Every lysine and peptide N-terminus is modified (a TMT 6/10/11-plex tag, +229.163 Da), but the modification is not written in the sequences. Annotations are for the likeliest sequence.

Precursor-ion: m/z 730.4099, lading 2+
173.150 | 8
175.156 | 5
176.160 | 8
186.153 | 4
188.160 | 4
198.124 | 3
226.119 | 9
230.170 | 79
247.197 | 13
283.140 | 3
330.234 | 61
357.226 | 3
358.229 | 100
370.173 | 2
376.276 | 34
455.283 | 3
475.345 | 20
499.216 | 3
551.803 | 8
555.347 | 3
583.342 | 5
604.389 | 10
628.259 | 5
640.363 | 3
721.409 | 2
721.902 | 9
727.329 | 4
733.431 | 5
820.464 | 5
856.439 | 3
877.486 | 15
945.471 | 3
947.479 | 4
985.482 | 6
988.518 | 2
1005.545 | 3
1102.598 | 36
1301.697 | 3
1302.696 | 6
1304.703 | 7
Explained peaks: 198.124 (internal PQ-CO), 226.119 (internal PQ), 230.170 (intact tag), 283.140 (internal PQG), 330.234 (a1), 358.229 (b1), 370.173 (internal PQGS), 376.276 (y1), 455.283 (b2), 475.345 (y2), 499.216 (internal PQGSE), 551.803 (y8++), 555.347 (a3), 583.342 (b3), 604.389 (y3), 628.259 (internal PQGSEE), 640.363 (b4), 721.409 (prec-H2O++), 721.902 (prec-NH3++), 733.431 (y4), 820.464 (y5), 856.439 (b6), 877.486 (y6), 985.482 (b7), 988.518 (y7-NH3), 1005.545 (y7), 1102.598 (y8)
Candidate: QPQGSEEVK (firm, 99%)
Modifications: only the fixed ones
Elemental formula: C57[13C]8H108N14[15N]2O21
Theoretical neutral mass: 1458.8084 Da
Bond coverage: 8 of 8
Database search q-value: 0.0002
Neutral mass: 1458.805 Da

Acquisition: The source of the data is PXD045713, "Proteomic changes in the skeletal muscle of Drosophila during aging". Species sampled: Drosophila melanogaster. Conditions of this sample: run type: fraction series; strain: w1118; material: thorax (skeletal muscle), male; mixed conditions: age 1 week and 8 weeks; fraction: 1. Proteolysis was carried out with trypsin. Fragmentation by HCD; spectra measured on Orbitrap Fusion.